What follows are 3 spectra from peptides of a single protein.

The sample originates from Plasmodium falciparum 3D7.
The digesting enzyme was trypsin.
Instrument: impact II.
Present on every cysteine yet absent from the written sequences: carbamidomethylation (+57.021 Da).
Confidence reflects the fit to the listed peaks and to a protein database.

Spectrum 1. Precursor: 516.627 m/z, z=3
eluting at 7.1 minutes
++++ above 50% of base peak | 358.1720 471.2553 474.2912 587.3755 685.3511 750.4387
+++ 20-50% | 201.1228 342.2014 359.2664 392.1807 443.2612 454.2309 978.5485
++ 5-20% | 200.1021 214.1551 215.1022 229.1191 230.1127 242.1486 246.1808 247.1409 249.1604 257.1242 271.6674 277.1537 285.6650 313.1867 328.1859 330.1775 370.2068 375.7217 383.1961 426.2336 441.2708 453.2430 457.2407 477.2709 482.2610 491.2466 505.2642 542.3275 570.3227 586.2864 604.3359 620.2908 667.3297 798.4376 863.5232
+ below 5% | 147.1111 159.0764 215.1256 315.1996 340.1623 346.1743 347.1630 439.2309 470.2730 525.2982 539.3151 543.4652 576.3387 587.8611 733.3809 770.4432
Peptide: TGAQLVDLYIDLVK (99%)
What each peak is: 358.1720 b4, 750.4387 y6, 471.2553 b5, 587.3755 y5, 474.2912 y4, 685.3511 b7, 392.1807 DLY internal, 978.5485 y8, 342.2014 IDL internal, 201.1228 DL-CO internal, 443.2612 a5, 454.2309 b5-NH3, 359.2664 y3, 863.5232 y7, 229.1191 DL internal, 246.1808 y2, 505.2642 DLYI internal, 257.1242 GAQ internal, 249.1604 LY-CO internal, 798.4376 b8, 570.3227 b6, 328.1859 LVD internal, 277.1537 LY internal, 230.1127 b3, 215.1022 VD internal, 370.2068 GAQL internal, 375.7217 y6++, 330.1775 a4, 242.1486 QL internal, 200.1021 AQ internal, 313.1867 AQL internal, 453.2430 b5-H2O, 491.2466 VDLY internal, 542.3275 a6, 441.2708 LVDL internal, 214.1551 QL-CO internal, 340.1623 b4-H2O, 159.0764 b2, 770.4432 a8, 539.3151 y9++, 147.1111 y1

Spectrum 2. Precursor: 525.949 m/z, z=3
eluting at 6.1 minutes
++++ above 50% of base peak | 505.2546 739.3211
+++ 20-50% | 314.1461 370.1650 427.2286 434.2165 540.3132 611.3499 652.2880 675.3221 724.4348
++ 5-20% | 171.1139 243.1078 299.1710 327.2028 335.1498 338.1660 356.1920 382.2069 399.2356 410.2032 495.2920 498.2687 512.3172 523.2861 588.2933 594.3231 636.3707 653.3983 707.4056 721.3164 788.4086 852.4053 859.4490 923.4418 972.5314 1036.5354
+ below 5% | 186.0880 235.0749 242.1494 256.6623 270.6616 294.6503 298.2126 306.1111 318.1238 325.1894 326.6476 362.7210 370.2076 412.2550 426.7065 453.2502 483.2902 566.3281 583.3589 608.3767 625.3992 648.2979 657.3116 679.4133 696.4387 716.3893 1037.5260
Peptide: LGANAILAISM(ox)AVCR (99%)
What each peak is: 739.3211 y6, 505.2546 y4, 675.3221 y6-CH4SO, 427.2286 b5, 540.3132 b6, 652.2880 y5, 724.4348 b8, 434.2165 y3, 314.1461 GANA internal, 370.1650 y6++, 653.3983 b7, 923.4418 y8, 335.1498 y2, 852.4053 y7, 588.2933 y5-CH4SO, 410.2032 b5-NH3, 523.2861 b6-NH3, 338.1660 y6-CH4SO++, 399.2356 a5, 512.3172 a6, 636.3707 b7-NH3, 356.1920 b4, 788.4086 y7-CH4SO, 859.4490 y8-CH4SO, 707.4056 b8-NH3, 171.1139 b2, 1036.5354 y9, 243.1078 GAN internal, 972.5314 y9-CH4SO, 721.3164 y6-H2O, 299.1710 NAI internal, 426.7065 y7++, 186.0880 AN internal, 294.6503 y5-CH4SO++, 235.0749 SM(ox) internal, 625.3992 a7, 696.4387 a8, 242.1494 b3, 326.6476 y5++, 370.2076 ANAI internal, 298.2126 AIL internal, 412.2550 NAIL internal, 318.1238 y2-NH3, 306.1111 SM(ox)A internal

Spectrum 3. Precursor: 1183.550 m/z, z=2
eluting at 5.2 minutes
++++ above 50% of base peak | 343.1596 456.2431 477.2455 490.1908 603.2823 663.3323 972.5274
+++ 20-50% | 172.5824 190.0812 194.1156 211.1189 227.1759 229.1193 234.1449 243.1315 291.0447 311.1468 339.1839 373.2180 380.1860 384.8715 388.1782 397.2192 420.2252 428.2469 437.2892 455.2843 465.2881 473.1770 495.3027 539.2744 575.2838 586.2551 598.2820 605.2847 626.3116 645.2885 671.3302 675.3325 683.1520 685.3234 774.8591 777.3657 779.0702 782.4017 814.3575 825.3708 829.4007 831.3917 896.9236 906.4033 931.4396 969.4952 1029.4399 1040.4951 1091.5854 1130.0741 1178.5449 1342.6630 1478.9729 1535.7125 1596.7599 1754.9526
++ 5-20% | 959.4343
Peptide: IDNLM(ox)VEELDGSKNEWGWSK (99%)
What each peak is: 343.1596 b3, 603.2823 b5, 663.3323 y5, 477.2455 y4, 456.2431 b4, 428.2469 a4, 1178.5449 y10, 234.1449 y2, 420.2252 y3, 831.3917 b7, 1535.7125 y13, 229.1193 b2, 586.2551 b5-NH3, 685.3234 b6-NH3, 906.4033 y7, 575.2838 a5, 814.3575 b7-NH3

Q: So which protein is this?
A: Enolase (ENO, Q8IJN7).

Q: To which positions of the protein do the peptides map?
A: IDNLMVEELDGSKNEWGWSK (90-109), LGANAILAISMAVCR (112-126), TGAQLVDLYIDLVK (283-296).

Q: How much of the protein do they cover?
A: Covered residues: 49/446 (11%).